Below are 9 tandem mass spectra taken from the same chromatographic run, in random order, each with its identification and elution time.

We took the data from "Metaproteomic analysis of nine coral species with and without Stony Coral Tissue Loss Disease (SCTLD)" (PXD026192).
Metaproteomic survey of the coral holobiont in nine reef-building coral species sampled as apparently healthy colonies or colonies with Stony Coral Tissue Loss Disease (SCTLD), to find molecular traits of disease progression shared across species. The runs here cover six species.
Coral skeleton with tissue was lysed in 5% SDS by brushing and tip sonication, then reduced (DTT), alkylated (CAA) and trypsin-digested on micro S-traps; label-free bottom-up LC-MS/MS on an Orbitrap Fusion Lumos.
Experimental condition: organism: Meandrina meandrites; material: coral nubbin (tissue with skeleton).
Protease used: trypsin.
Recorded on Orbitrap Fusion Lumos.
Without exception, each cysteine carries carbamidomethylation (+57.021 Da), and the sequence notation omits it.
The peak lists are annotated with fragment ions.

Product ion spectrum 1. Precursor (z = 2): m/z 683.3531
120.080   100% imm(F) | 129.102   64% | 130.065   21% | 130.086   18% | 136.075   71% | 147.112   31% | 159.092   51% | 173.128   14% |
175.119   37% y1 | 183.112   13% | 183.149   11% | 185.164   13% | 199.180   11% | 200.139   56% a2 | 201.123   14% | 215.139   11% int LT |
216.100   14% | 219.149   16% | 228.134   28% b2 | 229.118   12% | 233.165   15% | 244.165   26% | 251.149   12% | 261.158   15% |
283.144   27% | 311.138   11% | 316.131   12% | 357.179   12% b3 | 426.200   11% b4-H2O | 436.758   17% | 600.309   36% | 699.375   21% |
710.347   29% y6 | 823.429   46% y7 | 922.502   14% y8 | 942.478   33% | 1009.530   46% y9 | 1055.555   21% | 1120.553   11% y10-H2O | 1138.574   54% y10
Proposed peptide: NLESVLTEFGTR
Confidence in the match: confident
Not ruled out: none close
Eluted at 55.9 min

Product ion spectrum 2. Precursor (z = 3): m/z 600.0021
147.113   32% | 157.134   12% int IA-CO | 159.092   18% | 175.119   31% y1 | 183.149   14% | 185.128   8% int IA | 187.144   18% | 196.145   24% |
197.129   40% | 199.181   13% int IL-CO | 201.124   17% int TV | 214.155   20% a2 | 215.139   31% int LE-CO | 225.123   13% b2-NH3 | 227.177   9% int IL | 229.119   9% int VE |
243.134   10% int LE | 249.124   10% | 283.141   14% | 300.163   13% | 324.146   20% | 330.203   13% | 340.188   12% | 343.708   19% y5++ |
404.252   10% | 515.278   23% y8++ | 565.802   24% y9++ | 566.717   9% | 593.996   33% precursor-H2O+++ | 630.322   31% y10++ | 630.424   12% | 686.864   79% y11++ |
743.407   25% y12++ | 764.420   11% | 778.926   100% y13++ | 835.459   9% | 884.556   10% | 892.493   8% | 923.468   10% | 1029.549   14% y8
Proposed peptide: QIAILETVEDIQNRR
Confidence in the match: confident
Not ruled out: none close
Eluted at 51.7 min

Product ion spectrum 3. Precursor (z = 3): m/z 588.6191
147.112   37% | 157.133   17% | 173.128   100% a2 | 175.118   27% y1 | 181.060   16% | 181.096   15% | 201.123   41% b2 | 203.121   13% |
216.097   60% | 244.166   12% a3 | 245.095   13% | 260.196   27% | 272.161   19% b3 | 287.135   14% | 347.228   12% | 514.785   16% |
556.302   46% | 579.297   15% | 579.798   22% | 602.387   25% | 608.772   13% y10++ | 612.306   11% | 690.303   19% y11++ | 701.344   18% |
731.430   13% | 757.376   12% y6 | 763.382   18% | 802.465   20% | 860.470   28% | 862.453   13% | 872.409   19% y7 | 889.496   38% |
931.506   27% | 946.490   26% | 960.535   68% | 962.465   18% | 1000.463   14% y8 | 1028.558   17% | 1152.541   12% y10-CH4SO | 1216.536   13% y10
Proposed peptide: TVAIYSEQDANLM[+15.9949]HR
Confidence in the match: confident
Not ruled out: none close
Eluted at 32.0 min

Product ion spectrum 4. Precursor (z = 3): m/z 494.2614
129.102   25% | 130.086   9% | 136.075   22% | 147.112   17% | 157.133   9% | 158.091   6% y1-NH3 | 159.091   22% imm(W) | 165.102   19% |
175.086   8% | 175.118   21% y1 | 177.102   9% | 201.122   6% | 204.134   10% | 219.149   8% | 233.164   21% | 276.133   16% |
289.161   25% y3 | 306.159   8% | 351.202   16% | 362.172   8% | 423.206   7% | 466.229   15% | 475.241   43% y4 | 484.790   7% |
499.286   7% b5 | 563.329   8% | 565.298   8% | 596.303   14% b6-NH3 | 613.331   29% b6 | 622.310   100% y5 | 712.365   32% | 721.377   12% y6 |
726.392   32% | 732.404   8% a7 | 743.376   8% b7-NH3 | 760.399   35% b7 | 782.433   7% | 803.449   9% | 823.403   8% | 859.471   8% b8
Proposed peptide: KLGAENFVFWGGR
Confidence in the match: confident
Not ruled out: none close
Eluted at 48.6 min

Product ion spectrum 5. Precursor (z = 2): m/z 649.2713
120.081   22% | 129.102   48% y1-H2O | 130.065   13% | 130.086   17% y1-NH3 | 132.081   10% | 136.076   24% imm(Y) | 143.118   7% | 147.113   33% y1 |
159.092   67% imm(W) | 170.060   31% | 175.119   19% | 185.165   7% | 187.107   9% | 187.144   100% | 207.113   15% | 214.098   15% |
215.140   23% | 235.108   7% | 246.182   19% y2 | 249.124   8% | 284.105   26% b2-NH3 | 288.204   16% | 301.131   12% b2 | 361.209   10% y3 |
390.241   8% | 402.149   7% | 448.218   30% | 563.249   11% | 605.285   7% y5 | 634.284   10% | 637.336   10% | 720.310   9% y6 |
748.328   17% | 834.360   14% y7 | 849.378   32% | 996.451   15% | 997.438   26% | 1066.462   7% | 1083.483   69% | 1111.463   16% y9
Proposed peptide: WNYNDEDDVK
Confidence in the match: confident
Not ruled out: none close
Eluted at 31.9 min

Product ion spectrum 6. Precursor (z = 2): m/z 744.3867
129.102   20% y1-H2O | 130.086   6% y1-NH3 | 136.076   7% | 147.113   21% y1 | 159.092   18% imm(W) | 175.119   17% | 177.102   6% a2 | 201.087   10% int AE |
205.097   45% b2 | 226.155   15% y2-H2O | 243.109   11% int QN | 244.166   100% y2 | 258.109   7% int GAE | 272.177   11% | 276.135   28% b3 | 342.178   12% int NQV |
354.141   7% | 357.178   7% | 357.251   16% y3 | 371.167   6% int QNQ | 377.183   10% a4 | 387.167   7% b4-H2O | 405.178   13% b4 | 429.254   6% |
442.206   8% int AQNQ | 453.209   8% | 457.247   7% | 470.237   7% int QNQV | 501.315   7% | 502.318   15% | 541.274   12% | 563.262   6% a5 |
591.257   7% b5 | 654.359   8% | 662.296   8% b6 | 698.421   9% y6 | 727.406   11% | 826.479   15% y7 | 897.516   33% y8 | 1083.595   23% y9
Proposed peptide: FGAEWAQNQVIPK
Confidence in the match: confident
Not ruled out: none close
Eluted at 45.0 min

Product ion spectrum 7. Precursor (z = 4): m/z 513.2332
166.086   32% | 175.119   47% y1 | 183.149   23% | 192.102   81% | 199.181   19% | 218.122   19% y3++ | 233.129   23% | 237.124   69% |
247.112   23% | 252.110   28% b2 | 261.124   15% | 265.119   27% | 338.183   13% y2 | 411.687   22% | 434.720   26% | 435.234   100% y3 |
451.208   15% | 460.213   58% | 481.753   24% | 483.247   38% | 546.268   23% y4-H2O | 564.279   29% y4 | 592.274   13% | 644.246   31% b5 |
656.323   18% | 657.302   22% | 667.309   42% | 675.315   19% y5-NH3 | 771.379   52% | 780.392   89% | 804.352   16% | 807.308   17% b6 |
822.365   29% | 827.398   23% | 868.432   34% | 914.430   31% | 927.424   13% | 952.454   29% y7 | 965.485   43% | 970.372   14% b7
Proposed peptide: NHYDNYYKPYQEPYR
Confidence in the match: confident
Not ruled out: none close
Eluted at 32.1 min

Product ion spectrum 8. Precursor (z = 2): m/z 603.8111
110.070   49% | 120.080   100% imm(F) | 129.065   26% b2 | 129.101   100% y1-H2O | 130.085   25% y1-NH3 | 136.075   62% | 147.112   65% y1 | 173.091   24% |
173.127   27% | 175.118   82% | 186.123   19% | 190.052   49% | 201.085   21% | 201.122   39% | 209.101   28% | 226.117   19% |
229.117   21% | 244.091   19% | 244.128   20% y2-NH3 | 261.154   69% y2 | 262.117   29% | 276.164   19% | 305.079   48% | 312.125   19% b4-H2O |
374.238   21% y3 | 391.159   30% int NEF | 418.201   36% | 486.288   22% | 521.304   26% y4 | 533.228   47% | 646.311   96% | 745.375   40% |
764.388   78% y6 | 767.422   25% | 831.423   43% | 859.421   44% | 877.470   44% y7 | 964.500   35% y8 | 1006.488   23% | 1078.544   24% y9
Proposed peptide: GANSLNEFINK
Confidence in the match: confident
Not ruled out: none close
Likely co-fragmented peptide: EAFNVIDQDR, charge 2, m/z 603.79; its peaks: y1 175.118, b2 201.085, y3 418.201, y4 533.228, y5 646.311, y6 745.375, y7 859.421, y8 1006.488
Eluted at 37.6 min

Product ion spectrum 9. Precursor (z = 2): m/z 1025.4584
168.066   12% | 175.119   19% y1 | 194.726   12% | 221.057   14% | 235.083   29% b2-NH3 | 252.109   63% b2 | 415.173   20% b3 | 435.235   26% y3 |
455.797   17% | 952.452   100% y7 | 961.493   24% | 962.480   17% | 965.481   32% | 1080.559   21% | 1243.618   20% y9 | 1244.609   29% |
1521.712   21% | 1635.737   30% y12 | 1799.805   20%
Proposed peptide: NHYDNYYKPYQEPYR
Confidence in the match: confident
Not ruled out: none close
Eluted at 32.0 min